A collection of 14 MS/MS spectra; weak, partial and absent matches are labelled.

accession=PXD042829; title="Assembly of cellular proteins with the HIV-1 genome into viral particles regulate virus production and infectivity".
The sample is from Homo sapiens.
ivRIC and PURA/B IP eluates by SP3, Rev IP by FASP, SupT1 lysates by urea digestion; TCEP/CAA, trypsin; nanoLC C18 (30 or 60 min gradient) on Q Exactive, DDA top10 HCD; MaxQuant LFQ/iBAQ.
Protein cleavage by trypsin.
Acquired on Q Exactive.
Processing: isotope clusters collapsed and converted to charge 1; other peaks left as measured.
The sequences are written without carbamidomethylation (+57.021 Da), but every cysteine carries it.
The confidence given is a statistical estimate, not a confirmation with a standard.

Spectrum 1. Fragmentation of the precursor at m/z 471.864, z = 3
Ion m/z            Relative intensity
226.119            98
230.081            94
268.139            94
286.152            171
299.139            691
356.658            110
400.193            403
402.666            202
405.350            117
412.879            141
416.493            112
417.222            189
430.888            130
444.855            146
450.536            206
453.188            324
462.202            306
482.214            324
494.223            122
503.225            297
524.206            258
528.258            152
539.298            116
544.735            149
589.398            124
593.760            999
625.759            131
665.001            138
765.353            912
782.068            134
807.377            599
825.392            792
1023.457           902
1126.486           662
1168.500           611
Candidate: YYM(+15.99)DLKENQR, carrying a calcium ion in place of two protons (+37.947 Da) at an undetermined site
Confidence: 40%
Runners-up: none
Precursor neutral mass: 1412.570 Da
Labelled peaks:
417.222: y3 +NQR
356.658: y5²⁺ +KE(+37.95)
825.392: y6 +L
625.759: y9²⁺ +YM(+15.99)D
286.152: y2-NH3
400.193: y3-NH3
807.377: y6-H2O
462.202: y7-NH3²⁺
1023.457: y8-CH4SO
593.760: y9-CH4SO²⁺
299.139: a2
524.206: internal-DLKE(+37.95)

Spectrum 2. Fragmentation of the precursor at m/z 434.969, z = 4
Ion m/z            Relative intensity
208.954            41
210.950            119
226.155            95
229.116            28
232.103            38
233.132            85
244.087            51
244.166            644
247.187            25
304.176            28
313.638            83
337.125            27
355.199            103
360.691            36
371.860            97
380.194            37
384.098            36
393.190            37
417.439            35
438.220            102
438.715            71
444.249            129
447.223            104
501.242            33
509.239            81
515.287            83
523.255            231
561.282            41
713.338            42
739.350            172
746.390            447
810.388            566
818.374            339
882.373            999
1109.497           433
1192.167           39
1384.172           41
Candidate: M(+15.99)IAGQVLDINLAAEPK, carrying a calcium ion in place of two protons (+37.947 Da) at an undetermined site
Confidence: 40%
Runners-up: none
Precursor neutral mass: 1735.847 Da
Labelled peaks:
244.166: y2 +PK
444.249: y4 +AE
515.287: y5 +A
561.282: y10²⁺
882.373: b8
1109.497: b10 +IN
226.155: y2-H2O
355.199: y3-H2O
818.374: b8-CH4SO
233.132: a2

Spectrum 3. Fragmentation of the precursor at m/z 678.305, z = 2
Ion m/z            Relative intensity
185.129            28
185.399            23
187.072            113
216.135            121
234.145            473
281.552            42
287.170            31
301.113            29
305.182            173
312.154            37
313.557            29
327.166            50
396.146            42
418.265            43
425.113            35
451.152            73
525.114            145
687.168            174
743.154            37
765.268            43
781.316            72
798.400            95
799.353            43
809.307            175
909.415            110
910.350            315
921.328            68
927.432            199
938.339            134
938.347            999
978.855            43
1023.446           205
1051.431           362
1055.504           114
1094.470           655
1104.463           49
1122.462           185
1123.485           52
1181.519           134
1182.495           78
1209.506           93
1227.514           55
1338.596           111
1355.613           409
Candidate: GGGEQETQELASK, carrying a sodium ion in place of a proton (+21.982 Da) at an undetermined site
Confidence: 90%
Runners-up: none
Source protein: Transcriptional regulator protein Pur-beta (PURB, Q96QR8)
Precursor neutral mass: 1354.595 Da
Labelled peaks:
234.145: y2 +SK
305.182: y3 +A
418.265: y4 +L
927.432: y8
1055.504: y9 +Q
301.113: b4
809.307: b8
938.347: b9 +E
1051.431: b10 +L
1122.462: b11 +A
1209.506: b12 +S
216.135: y2-H2O
287.170: y3-H2O
909.415: y8-H2O
921.328: b9-NH3
1104.463: b11-H2O
910.350: a9
1094.470: a11
1355.613: p
185.129: internal-LA
187.072: internal-GE

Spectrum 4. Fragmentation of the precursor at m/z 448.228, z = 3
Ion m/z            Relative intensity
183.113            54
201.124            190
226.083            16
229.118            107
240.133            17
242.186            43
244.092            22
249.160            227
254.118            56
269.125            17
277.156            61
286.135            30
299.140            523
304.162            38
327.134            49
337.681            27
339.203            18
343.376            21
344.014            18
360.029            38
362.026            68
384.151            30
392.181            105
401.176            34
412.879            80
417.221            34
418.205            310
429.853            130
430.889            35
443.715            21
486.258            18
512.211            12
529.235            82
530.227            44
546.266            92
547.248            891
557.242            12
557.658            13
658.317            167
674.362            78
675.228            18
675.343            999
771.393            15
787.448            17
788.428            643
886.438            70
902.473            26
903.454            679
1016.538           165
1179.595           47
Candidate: YYLDLKENQ(+0.98)R
Confidence: 98%
Runners-up: none
Formula: C60H91N15O20
Bonds covered: 8 of 9
Precursor neutral mass: 1341.662 Da
Labelled peaks:
304.162: y2 +Q(+0.98)R
418.205: y3 +N
547.248: y4 +E
675.343: y5 +K
788.428: y6 +L
903.454: y7 +D
1016.538: y8 +L
1179.595: y9 +Y
327.134: b2 +YY
401.176: y3-NH3
529.235: y4-H2O
530.227: y4-NH3
658.317: y5-NH3
771.393: y6-NH3
443.715: y7-NH3²⁺
299.140: a2
201.124: internal-LD-CO
226.083: internal-EN-H2O
229.118: internal-LD
242.186: internal-LK
244.092: internal-EN
249.160: internal-YL-CO
277.156: internal-YL
392.181: internal-YLD
486.258: internal-DLKE

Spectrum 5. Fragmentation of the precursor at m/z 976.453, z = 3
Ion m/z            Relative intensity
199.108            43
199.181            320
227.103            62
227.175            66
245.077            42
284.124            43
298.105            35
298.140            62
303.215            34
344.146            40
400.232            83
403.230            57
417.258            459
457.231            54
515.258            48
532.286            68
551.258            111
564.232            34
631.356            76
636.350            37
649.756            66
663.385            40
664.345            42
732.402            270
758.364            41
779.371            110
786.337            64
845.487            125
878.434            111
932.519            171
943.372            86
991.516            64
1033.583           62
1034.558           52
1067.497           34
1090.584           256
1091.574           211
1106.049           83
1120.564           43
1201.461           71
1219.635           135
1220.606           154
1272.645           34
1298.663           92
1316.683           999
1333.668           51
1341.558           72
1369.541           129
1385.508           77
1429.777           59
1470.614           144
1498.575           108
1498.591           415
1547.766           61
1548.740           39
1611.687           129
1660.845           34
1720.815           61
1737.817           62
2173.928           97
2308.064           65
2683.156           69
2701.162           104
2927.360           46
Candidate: LIDDYGVEEEPAELPEGTSLTVDNKR with a calcium ion in place of two protons (+37.947 Da) (unlocalised)
Confidence: 90%
Runners-up: none
Source protein: Transcriptional activator protein Pur-alpha (PURA, Q00577)
Precursor neutral mass: 2926.337 Da
Labelled peaks:
303.215: y2 +KR
417.258: y3 +N
532.286: y4 +D
631.356: y5 +V
732.402: y6 +T
845.487: y7 +L
932.519: y8 +S
1090.584: y10 +GT
1219.635: y11 +E
1316.683: y12 +P
1429.777: y13 +L
2308.064: y21
2701.162: y24 +DDY
227.175: b2 +LI
457.231: b4 +DD
943.372: b8
1201.461: b10 +EE
1369.541: b12 +PA
1498.591: b13 +E
1611.687: b14 +L
400.232: y3-NH3
515.258: y4-NH3
1298.663: y12-H2O
1067.497: y19-H2O²⁺
2683.156: y24-H2O
758.364: b7-H2O
199.181: a2
1341.558: a12
2927.360: p
199.108: internal-EP-CO
227.103: internal-EP
284.124: internal-PEG
298.140: internal-EPA
344.146: internal-IDD

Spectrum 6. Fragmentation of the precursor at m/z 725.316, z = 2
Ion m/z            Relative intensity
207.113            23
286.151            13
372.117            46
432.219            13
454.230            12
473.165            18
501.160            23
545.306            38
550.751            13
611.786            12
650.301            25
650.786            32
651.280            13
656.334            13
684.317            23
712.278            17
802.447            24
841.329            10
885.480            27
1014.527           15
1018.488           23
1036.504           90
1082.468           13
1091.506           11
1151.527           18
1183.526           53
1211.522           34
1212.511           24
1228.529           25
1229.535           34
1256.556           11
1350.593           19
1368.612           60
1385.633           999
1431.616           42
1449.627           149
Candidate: YADEM(+15.99)KEIQER with a sodium ion in place of a proton (+21.982 Da); the site is not settled
Confidence: 40%
Runners-up: none
Precursor neutral mass: 1448.617 Da
Labelled peaks:
432.219: y3 +QER
545.306: y4 +I
802.447: y6 +KE
372.117: b3 +YAD(+21.98)
501.160: b4 +E
286.151: y2-H2O
656.334: y5-H2O
885.480: y7-CH4SO
1014.527: y8-CH4SO
1151.527: y9-CH4SO
841.329: b7-CH4SO
1211.522: b10-CH4SO
207.113: a2
473.165: a4
1449.627: p

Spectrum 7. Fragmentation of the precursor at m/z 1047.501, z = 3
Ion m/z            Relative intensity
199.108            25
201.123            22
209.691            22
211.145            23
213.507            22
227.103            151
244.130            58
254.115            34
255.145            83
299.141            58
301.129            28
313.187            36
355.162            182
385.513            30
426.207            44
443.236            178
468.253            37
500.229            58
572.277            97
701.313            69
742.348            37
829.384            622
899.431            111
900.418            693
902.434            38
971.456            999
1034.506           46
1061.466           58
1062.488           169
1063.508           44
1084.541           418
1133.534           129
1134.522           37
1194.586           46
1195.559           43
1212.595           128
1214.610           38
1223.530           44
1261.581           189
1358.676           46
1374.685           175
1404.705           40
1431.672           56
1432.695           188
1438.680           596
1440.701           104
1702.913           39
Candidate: SLGDFIEHYAQLGPSSPEQLAAGAEEGGGPR
Confidence: 99%
Runners-up: none
Formula: C136H206N38O48
Bonds covered: 16 of 30
Source protein: Transcriptional regulator protein Pur-beta (PURB, Q96QR8)
Precursor neutral mass: 3139.481 Da
Labelled peaks:
443.236: y5
572.277: y6 +E
701.313: y7 +E
829.384: y9 +GA
900.418: y10 +A
971.456: y11 +A
1084.541: y12 +L
1212.595: y13 +Q
1438.680: y15 +PE
201.123: b2 +SL
899.431: b8
1062.488: b9 +Y
1133.534: b10 +A
1261.581: b11 +Q
1374.685: b12 +L
1431.672: b13 +G
255.145: y2-NH3
426.207: y5-NH3
1194.586: y13-H2O
1195.559: y13-NH3
355.162: b4-H2O
199.108: internal-PE-CO
227.103: internal-PE
301.129: internal-HY
313.187: internal-AQL
500.229: internal-HYAQ

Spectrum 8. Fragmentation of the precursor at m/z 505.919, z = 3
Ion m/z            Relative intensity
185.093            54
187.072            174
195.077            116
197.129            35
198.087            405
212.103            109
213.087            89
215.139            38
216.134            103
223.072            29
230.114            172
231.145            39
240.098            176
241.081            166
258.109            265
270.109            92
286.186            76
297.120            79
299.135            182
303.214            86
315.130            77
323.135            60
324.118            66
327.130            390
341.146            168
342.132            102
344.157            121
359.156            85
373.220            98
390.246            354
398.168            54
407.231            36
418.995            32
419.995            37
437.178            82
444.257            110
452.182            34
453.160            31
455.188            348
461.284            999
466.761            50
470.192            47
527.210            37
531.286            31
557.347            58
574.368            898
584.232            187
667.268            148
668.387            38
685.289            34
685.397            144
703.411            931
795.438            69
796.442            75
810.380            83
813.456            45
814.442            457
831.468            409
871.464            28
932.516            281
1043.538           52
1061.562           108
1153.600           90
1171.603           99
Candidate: (+26.02)-GGGEQETQELASKR
Confidence: 90%
Runners-up: none
Bonds covered: 10 of 13
Source protein: Transcriptional regulator protein Pur-beta (PURB, Q96QR8)
Precursor neutral mass: 1514.735 Da
Labelled peaks:
303.214: y2 +KR
390.246: y3 +S
461.284: y4 +A
231.145: y4²⁺
574.368: y5 +L
703.411: y6 +E
831.468: y7 +Q
932.516: y8 +T
466.761: y8²⁺
1061.562: y9 +E
531.286: y9²⁺
198.087: b3 +(+26.02)-GGG
327.130: b4 +E
455.188: b5 +Q
584.232: b6 +E
286.186: y2-NH3
373.220: y3-NH3
444.257: y4-NH3
557.347: y5-NH3
685.397: y6-H2O
813.456: y7-H2O
814.442: y7-NH3
407.231: y7-H2O²⁺
1171.603: y10-H2O
437.178: b5-H2O
667.268: b7-H2O
299.135: a4
187.072: internal-GE
212.103: internal-TQ-H2O
216.134: internal-SK
230.114: internal-TQ
240.098: internal-EQ-H2O
258.109: internal-EQ
297.120: internal-GEQ-H2O
315.130: internal-GEQ
341.146: internal-QET-H2O
359.156: internal-QET

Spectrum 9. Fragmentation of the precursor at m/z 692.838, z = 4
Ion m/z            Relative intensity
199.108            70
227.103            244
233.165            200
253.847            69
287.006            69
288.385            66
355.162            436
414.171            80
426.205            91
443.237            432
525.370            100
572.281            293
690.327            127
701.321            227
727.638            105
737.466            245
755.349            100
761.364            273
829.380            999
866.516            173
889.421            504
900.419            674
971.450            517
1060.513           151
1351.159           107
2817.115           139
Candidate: FIEHYAQLGPSSPEQLAAGAEEGGGPR
Confidence: 90%
Runners-up: none
Formula: C121H182N34O41
Bonds covered: 9 of 26
Source protein: Transcriptional regulator protein Pur-beta (PURB, Q96QR8)
Precursor neutral mass: 2767.323 Da
Labelled peaks:
443.237: y5
572.281: y6 +E
701.321: y7 +E
829.380: y9 +GA
900.419: y10 +A
971.450: y11 +A
690.327: b5
761.364: b6 +A
889.421: b7 +Q
233.165: a2
199.108: internal-PE-CO
227.103: internal-PE
355.162: internal-PEQ

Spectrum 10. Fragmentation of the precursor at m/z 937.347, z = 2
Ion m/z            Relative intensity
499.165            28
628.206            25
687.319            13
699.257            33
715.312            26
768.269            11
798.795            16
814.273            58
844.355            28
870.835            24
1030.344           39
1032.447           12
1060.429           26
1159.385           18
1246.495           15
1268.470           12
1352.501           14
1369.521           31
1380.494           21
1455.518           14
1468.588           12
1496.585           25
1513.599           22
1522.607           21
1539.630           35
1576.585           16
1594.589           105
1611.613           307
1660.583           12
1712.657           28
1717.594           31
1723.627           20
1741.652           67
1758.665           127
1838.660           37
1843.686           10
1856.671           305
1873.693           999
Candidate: RGGGSGGGEESEGEEVDED with a sodium ion in place of a proton (+21.982 Da) (unlocalised)
Confidence: 90%
Runners-up: none
Source protein: Transcriptional regulator protein Pur-beta (PURB, Q96QR8)
Precursor neutral mass: 1872.679 Da
Labelled peaks:
499.165: y4
628.206: y5 +E
814.273: y7 +GE
1030.344: y9 +SE
1159.385: y10 +E
1660.583: y17
1717.594: y18 +G
715.312: b9
844.355: b10 +E
1060.429: b12 +SE
1246.495: b14 +GE
1611.613: b17 +EVD(+21.98)
870.835: b18²⁺ +E
1594.589: b17-NH3
1723.627: b18-NH3
687.319: a9
1873.693: p

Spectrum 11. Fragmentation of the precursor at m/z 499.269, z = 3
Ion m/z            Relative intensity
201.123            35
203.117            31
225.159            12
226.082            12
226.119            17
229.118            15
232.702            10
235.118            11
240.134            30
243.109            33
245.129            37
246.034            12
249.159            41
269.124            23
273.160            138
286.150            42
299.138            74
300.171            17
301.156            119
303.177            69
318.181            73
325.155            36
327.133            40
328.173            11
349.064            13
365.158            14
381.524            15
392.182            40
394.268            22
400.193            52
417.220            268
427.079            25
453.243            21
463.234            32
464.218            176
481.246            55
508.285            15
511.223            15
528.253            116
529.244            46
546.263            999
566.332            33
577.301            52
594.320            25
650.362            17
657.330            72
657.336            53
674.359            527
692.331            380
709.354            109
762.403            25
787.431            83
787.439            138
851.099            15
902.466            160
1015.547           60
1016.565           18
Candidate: (+26.02)-KYYLDLKENQR
Confidence: 90%
Runners-up: none
Bonds covered: 8 of 10
Precursor neutral mass: 1494.785 Da
Labelled peaks:
303.177: y2 +QR
417.220: y3 +N
546.263: y4 +E
674.359: y5 +K
787.439: y6 +L
902.466: y7 +D
1015.547: y8 +L
508.285: y8²⁺
318.181: b2 +(+26.02)-KY
481.246: b3 +Y
594.320: b4 +L
709.354: b5 +D
286.150: y2-NH3
400.193: y3-NH3
528.253: y4-H2O
657.330: y5-NH3
300.171: b2-H2O
301.156: b2-NH3
463.234: b3-H2O
464.218: b3-NH3
577.301: b4-NH3
692.331: b5-NH3
453.243: a3
566.332: a4
201.123: internal-LD-CO
229.118: internal-LD
243.109: internal-NQ
299.138: internal-YY-CO
327.133: internal-YY
392.182: internal-YLD

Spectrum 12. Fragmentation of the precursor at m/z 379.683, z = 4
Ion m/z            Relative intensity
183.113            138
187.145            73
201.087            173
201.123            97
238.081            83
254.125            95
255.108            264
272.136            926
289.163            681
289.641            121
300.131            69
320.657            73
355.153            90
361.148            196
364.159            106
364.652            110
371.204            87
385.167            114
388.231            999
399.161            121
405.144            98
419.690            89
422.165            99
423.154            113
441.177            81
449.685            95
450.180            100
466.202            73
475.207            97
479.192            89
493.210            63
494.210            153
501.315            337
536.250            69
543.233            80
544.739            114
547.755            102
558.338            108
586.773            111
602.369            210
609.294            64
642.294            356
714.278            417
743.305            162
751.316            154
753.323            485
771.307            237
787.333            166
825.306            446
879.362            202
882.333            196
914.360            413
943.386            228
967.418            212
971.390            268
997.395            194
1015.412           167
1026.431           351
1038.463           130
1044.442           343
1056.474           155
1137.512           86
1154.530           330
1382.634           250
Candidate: AEVKFEGDTLVNR plus a calcium ion in place of two protons (+37.947 Da), site not determined
Confidence: 90%
Runners-up: none
Source protein: Green fluorescent protein (GFP, P42212)
Precursor neutral mass: 1514.703 Da
Labelled peaks:
289.163: y2 +NR
388.231: y3 +V
501.315: y4 +L
602.369: y5 +T
544.739: y9²⁺
201.087: b2 +AE
914.360: b8
1015.412: b9 +T
272.136: y2-NH3
371.204: y3-NH3
997.395: b9-H2O

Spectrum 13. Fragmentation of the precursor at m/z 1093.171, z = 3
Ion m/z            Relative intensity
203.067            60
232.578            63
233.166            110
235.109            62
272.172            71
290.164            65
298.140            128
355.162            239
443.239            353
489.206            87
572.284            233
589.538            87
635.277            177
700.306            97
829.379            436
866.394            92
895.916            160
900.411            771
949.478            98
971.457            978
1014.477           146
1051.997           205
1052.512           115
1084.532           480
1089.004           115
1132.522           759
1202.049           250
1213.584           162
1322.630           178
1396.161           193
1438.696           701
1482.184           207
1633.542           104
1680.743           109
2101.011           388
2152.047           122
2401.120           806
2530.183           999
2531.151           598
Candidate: DSLGDFIEHYAQLGPSSPEQLAAGAEEGGGPR and a sodium ion in place of a proton (+21.982 Da), position not fixed by the fragments
Confidence: 40%
Runners-up: none
Precursor neutral mass: 3276.491 Da
Labelled peaks:
272.172: y2 +PR
443.239: y5 +GGG
572.284: y6 +E
829.379: y9 +GAE
900.411: y10 +A
971.457: y11 +A
1084.532: y12 +L
866.394: y18²⁺
2101.011: y22
1132.522: y23²⁺ +Y
2401.120: y24 +H
2530.183: y25 +E
203.067: b2 +DS
635.277: b6
298.140: b3-H2O
355.162: b4-H2O
235.109: internal-YA

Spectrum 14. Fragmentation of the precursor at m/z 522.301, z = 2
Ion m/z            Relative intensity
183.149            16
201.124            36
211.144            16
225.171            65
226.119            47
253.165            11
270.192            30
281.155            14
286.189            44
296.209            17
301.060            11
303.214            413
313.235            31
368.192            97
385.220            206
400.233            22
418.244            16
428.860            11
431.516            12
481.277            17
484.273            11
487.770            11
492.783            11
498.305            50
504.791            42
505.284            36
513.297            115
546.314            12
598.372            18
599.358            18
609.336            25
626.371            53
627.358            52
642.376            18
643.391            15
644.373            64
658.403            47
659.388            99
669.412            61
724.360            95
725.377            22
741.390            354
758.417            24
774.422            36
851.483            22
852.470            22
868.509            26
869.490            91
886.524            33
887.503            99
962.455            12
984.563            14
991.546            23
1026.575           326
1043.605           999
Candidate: RLDIQN(+0.98)KR
Confidence: 99%
Runners-up: none
Formula: C43H78N16O14
Bonds covered: 7 of 7
Source protein: Transcriptional regulator protein Pur-beta (PURB, Q96QR8)
Precursor neutral mass: 1042.587 Da
Labelled peaks:
303.214: y2 +KR
418.244: y3 +N(+0.98)
659.388: y5 +IQ
774.422: y6 +D
887.503: y7 +L
270.192: b2 +RL
385.220: b3 +D
498.305: b4 +I
626.371: b5 +Q
741.390: b6 +N(+0.98)
869.490: b7 +K
286.189: y2-NH3
400.233: y3-H2O
253.165: b2-NH3
368.192: b3-NH3
481.277: b4-NH3
609.336: b5-NH3
724.360: b6-NH3
851.483: b7-H2O
852.470: b7-NH3
598.372: a5
513.297: p-H2O²⁺
1043.605: p